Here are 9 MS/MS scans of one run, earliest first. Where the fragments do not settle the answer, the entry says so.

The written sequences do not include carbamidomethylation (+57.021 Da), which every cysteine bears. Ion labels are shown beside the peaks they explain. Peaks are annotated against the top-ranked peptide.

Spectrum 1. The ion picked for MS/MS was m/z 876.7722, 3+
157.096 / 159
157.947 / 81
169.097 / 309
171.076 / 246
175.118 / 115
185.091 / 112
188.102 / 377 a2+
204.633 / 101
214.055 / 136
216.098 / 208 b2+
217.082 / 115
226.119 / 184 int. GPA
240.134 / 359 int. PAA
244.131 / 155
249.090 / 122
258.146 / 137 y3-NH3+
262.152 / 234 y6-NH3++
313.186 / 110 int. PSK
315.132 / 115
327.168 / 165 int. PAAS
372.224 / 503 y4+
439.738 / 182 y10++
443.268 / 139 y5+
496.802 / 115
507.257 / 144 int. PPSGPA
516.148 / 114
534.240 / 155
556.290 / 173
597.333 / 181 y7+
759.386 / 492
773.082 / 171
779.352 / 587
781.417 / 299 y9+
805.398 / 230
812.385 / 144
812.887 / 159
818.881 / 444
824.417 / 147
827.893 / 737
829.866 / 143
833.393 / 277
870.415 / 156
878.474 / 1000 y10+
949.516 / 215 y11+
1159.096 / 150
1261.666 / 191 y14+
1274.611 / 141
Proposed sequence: NTPAASTTQLKSS(ph)PSKAPPSGPAPAGK
P(correct): 0.30
Lower-ranked matches: NTPAASTTQLKSSPS(ph)KAPPSGPAPAGK (0.25); NTPAASTTQLKS(ph)SPSKAPPSGPAPAGK (0.15); NTPAAS(ph)TTQLKSSPSKAPPSGPAPAGK (0.05)
Observed mass: 2627.295 Da

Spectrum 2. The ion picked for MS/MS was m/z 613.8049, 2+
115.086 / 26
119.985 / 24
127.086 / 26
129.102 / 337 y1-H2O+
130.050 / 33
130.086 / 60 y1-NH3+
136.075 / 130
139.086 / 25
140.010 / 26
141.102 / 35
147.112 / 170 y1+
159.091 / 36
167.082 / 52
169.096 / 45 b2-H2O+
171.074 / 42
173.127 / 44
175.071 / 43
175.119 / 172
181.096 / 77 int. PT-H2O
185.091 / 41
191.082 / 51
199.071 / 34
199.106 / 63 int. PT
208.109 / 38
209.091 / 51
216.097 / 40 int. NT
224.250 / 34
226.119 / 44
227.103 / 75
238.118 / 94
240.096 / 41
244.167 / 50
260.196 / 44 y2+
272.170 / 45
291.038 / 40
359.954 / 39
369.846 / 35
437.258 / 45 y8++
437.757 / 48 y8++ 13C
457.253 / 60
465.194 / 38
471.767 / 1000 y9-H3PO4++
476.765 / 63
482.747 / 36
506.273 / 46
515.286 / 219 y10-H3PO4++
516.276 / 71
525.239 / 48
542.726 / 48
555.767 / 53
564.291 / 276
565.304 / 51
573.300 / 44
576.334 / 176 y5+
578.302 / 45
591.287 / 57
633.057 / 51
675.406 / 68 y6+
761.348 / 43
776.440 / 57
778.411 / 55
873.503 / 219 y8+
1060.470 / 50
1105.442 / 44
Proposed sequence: VSS(ph)PTVNTTLK
P(correct): 0.80
Lower-ranked matches: VS(ph)SPTVNTTLK (0.15)
Observed mass: 1225.595 Da

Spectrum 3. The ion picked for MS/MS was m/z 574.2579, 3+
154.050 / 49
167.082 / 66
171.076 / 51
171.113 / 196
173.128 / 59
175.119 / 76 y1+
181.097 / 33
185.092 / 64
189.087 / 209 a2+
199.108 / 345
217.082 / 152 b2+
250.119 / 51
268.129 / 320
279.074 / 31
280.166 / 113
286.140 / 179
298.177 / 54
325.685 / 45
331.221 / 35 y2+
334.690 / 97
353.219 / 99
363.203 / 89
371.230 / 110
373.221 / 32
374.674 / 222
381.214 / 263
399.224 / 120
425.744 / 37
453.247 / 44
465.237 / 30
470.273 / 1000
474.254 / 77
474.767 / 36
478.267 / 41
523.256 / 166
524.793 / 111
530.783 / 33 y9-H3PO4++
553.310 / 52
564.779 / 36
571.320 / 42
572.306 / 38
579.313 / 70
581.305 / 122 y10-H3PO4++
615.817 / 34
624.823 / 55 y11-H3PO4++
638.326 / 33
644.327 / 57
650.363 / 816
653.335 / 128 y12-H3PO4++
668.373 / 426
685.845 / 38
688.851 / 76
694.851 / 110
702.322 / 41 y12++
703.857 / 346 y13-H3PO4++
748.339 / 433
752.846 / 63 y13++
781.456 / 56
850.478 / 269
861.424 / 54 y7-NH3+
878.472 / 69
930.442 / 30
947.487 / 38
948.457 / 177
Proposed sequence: SETGSTIS(ph)MSSLERR
P(correct): 0.45
Lower-ranked matches: SETGST(ph)ISMSSLERR (0.30); SETGSTISMSS(ph)LERR (0.10); SETGSTISMS(ph)SLERR (0.10)
Observed mass: 1719.752 Da

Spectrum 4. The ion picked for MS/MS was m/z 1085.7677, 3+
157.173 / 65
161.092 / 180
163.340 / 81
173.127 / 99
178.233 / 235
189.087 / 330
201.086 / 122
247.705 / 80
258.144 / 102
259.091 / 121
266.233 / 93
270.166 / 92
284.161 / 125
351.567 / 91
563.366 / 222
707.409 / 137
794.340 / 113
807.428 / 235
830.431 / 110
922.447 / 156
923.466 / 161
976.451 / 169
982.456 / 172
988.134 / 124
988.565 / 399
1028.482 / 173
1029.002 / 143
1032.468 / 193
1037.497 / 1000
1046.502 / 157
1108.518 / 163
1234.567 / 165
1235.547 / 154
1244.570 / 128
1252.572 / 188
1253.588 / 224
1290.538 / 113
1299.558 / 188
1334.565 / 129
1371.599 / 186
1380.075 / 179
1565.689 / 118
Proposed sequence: none found
Observed mass: 3254.281 Da

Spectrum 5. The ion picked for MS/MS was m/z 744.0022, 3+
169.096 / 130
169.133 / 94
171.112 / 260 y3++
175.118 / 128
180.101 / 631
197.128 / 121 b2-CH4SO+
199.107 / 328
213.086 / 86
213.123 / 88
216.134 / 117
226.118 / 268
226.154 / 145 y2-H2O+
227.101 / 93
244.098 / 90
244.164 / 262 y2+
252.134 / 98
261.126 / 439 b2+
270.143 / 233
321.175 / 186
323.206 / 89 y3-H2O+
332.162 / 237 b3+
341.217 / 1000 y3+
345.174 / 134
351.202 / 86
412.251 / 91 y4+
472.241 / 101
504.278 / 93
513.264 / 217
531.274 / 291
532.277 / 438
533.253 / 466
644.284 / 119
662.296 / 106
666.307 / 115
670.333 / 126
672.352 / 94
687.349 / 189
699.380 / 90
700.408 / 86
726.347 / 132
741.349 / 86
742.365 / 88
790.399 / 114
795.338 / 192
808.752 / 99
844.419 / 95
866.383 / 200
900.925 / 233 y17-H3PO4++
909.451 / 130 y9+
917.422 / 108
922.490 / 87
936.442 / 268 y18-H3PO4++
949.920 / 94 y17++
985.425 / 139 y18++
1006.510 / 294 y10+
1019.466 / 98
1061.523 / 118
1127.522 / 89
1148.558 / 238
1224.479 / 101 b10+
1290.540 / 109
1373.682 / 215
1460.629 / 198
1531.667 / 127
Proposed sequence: IM(ox)APPERDMS(ph)PPEGDVAPPK
P(correct): 0.90
Lower-ranked matches: none close
Theoretical neutral mass: 2228.9847 Da
Precursor error: +0.0 ppm
Intensity explained: 34%
Observed mass: 2228.985 Da
Stretches of unproven order: I1-M2, P4-S10, P12-V16, P19-K20

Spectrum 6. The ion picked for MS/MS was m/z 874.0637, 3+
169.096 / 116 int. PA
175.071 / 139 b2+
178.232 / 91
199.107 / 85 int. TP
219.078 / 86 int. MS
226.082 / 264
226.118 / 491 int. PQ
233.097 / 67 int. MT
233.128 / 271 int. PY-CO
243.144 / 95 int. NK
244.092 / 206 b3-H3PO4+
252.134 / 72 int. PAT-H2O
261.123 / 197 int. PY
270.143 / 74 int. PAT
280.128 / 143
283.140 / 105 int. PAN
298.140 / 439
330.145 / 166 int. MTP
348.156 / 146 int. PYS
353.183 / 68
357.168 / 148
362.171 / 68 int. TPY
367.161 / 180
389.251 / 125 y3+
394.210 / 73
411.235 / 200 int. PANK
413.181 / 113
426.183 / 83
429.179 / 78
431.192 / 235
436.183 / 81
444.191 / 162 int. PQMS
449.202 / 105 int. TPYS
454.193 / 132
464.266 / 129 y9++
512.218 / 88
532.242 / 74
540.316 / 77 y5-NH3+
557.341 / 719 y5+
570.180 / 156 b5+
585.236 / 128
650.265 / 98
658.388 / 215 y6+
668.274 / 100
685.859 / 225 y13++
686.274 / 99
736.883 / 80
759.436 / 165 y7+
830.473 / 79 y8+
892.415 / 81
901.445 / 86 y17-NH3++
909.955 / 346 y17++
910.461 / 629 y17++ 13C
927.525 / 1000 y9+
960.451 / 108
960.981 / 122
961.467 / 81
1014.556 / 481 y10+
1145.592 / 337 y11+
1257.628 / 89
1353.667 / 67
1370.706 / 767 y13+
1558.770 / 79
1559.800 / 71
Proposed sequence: SSS(ph)LDMTPYSTPQMSPATTPANKK
P(correct): 0.75
Lower-ranked matches: SSSLDMT(ph)PYSTPQMSPATTPANKK (0.15); SS(ph)SLDMTPYSTPQMSPATTPANKK (0.05); S(ph)SSLDMTPYSTPQMSPATTPANKK (0.05)
Observed mass: 2619.169 Da

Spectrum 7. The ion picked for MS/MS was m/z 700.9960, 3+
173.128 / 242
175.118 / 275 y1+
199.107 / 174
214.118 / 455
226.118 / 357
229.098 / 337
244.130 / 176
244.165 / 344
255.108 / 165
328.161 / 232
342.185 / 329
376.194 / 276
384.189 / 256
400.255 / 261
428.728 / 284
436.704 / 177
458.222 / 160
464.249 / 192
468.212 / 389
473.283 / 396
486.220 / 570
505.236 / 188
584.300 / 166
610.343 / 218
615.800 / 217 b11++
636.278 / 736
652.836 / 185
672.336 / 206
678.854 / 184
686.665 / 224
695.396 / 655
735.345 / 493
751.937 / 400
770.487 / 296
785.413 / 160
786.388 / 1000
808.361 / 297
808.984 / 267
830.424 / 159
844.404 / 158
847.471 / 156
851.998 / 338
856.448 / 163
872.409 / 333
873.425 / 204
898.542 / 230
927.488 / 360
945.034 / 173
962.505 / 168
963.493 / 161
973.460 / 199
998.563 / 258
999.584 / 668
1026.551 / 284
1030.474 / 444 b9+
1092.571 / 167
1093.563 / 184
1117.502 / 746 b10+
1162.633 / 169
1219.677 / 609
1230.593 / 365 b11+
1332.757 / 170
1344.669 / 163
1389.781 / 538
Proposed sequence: DMPLNERSSSISTIDT(ph)VR
P(correct): 0.40
Lower-ranked matches: DMPLNERSSSIST(ph)IDTVR (0.35); DMPLNERSSSIS(ph)TIDTVR (0.20)
Observed mass: 2099.966 Da

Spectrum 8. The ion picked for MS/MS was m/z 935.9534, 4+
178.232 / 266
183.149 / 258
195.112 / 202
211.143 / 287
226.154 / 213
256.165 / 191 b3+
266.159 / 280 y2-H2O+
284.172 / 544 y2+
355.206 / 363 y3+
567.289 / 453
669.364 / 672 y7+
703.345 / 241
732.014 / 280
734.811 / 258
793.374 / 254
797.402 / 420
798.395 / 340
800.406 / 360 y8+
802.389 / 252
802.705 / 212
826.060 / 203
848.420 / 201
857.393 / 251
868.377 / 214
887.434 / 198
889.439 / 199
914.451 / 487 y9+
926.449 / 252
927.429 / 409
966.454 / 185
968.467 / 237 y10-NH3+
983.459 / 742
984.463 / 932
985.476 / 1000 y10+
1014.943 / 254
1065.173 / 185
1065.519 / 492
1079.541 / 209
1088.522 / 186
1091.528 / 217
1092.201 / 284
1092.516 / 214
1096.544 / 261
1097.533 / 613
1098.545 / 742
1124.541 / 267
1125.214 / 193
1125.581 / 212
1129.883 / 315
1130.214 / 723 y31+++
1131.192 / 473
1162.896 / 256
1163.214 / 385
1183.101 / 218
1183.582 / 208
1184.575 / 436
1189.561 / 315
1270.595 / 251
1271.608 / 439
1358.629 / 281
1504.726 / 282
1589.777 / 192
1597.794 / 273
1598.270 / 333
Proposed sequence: AAIPPPVYEEPDRPRS(ph)PTGPSNSFLANMGGTVAHK
P(correct): 0.35
Lower-ranked matches: AAIPPPVYEEPDRPRSPTGPS(ph)NSFLANMGGTVAHK (0.05); AAIPPPVY(ph)EEPDRPRSPTGPSNSFLANMGGTVAHK (0.05); AAIPPPVYEEPDRPRSPT(ph)GPSNSFLANMGGTVAHK (0.05)
Observed mass: 3739.784 Da

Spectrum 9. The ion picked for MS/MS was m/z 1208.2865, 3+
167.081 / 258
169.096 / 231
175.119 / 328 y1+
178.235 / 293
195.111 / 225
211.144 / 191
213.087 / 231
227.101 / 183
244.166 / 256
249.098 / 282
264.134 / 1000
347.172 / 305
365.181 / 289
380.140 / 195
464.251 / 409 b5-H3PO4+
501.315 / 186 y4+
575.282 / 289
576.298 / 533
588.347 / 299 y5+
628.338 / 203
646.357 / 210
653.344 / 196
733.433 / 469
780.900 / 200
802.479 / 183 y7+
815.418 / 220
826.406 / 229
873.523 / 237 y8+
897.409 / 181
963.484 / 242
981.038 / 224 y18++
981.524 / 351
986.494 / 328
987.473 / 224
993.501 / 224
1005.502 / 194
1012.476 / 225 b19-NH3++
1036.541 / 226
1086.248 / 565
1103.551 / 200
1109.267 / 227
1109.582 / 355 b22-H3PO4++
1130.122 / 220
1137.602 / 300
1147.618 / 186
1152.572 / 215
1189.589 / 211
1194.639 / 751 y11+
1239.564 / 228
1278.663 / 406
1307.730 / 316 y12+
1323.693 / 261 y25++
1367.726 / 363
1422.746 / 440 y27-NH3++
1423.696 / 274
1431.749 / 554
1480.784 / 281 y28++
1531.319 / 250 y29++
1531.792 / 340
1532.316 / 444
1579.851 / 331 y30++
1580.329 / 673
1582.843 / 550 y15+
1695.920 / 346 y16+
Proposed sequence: VTS(ph)PPTVQSTISSSPIHQLSSTIGTYATLSPTKR
P(correct): 0.65
Lower-ranked matches: VT(ph)SPPTVQSTISSSPIHQLSSTIGTYATLSPTKR (0.20)
Observed mass: 3621.838 Da

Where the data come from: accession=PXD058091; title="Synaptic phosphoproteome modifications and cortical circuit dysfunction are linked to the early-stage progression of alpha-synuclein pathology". The origin of the sample is Mus musculus. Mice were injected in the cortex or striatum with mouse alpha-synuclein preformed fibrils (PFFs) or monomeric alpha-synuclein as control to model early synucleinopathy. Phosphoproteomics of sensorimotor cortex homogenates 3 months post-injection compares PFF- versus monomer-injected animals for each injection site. Recorded for this sample: strain: C57; material: sensorimotor cortex homogenate; treatment: alpha-synuclein preformed fibrils; time: 3 months post-injection; extract: phosphopeptide enrichment (PolyMAC). Digested with trypsin. Spectra were acquired by HCD fragmentation; the instrument was Orbitrap Fusion Lumos.